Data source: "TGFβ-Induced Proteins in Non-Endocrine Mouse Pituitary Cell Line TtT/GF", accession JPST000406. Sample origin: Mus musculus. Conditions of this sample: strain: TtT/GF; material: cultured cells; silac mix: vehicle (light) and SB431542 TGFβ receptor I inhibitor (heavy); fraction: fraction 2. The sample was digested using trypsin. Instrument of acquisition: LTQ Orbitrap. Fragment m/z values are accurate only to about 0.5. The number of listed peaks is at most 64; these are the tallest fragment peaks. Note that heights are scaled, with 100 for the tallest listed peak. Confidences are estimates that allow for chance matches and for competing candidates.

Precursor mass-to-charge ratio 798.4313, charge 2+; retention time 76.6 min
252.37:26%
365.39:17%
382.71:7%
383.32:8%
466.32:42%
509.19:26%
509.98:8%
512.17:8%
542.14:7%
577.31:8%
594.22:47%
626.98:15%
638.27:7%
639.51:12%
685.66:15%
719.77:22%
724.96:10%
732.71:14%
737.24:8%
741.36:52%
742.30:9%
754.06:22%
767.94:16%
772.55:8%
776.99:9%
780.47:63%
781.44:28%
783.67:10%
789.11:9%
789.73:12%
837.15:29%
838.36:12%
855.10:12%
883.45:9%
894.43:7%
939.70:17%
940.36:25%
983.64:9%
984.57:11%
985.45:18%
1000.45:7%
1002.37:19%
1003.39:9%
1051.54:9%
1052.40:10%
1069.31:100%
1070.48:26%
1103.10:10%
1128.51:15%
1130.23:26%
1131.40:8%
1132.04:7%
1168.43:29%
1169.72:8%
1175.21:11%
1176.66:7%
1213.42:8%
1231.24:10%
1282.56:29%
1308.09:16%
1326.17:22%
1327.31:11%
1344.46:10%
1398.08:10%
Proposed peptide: EAINVEQAFQTIAR(+6)
Assignment confidence: 0.99
PTMs: a heavy SILAC label on R14
Calculated monoisotopic mass: 1594.8410 Da
Cleavages seen: 9 of 13
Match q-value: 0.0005
Protein match: Ras-related protein Rab-7a (Rab7a, P51150)
Taxon: Mus musculus
Measured neutral mass: 1594.848 Da
Order not shown by the fragments: E1-I3, Q7-A8, A13-R14
Fragment ions:
ion	m/z
y3	365.39
y4	466.32
y5	594.22
y6	741.36
y8	940.36
y9	1069.31
y10	1168.43
y11	1282.56
b9	1002.37
b10	1130.23
b12	1344.46
y5-NH3	577.31
y9-H2O	1051.54
y9-NH3	1052.40
b5-H2O	509.19
b6-H2O	638.27
b8-H2O	837.15
b9-NH3	985.45
b11-H2O	1213.42
y6 isotope	742.30
b9 isotope	1003.39
y9 isotope	1070.48
b10 isotope	1131.40